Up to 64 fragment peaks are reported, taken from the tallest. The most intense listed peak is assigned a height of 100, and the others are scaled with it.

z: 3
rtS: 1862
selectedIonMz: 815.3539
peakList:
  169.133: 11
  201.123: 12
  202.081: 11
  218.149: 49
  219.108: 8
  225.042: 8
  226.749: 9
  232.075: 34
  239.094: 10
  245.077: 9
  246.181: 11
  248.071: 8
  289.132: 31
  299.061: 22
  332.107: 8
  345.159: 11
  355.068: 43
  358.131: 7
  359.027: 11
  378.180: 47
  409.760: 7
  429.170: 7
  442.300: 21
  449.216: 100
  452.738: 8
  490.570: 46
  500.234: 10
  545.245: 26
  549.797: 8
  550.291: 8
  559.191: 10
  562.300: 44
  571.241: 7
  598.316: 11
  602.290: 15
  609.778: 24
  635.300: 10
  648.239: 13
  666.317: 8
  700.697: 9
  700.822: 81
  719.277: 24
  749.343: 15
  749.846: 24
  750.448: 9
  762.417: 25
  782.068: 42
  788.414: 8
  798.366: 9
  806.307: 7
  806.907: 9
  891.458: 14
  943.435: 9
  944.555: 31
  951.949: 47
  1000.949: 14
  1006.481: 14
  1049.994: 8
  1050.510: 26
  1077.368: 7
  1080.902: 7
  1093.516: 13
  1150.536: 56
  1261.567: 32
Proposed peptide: GGSC(+57.02)SQAASSNSAQGSDESLIAC(+57.02)KA via the M+1 peak (very likely, 90%)
Chemical formula: C93H155N31O42S2
Matched intensity: 39%
Measured neutral mass: 2443.040 Da (M+1 peak)
Assignments: y(2) at 218.15, y(3) at 378.18, y(4) at 449.22, y(5) at 562.30, y(7) at 762.42, y(8) at 891.46, y(9) at 1006.48, y(10) at 1093.52, y(11) at 1150.54, b(3) at 202.08, b(7) at 648.24, b(8) at 719.28, b(9) at 806.31, y(2)-NH3 at 201.12, y(12)-NH3 at 1261.57, y(13)-H2O 2+ at 666.32, b(6)-H2O at 559.19, SDE internal at 332.11, IAC(+57.02) internal at 345.16

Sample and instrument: Sampled organism(s): Homo sapiens. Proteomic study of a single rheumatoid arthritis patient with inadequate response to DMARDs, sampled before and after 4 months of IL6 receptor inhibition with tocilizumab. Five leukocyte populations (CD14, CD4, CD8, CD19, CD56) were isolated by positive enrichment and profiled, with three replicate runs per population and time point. Recorded for this sample: clinical group: rheumatoid arthritis; material: CD4+ T cells; treatment: tocilizumab; time: 4 months; method: LC-MS/MS Q Exactive. Fragmentation by HCD.